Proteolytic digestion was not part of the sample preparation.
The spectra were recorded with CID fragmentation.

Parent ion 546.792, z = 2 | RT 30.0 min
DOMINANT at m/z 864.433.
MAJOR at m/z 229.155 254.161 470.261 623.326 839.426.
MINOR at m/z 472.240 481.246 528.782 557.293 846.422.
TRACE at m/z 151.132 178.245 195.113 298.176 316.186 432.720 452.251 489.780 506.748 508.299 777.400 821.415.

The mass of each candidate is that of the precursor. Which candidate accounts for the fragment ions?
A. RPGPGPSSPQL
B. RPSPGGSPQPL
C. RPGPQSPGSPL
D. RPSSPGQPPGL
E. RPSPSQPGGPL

C fits best. Matched b and y ions: 3 for A, 6 for B, 11 for C, 3 for D and 6 for E.

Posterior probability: 0.99
Labelled peaks: 229.155 (y2); 254.161 (b2); 298.176 (y3-H2O); 316.186 (y3); 432.720 (b9²⁺); 452.251 (y5-H2O); 470.261 (y5); 472.240 (b10-H2O²⁺); 481.246 (b10²⁺); 557.293 (y6); 623.326 (b6); 777.400 (b8); 821.415 (y9-H2O); 839.426 (y9); 846.422 (b9-H2O); 864.433 (b9)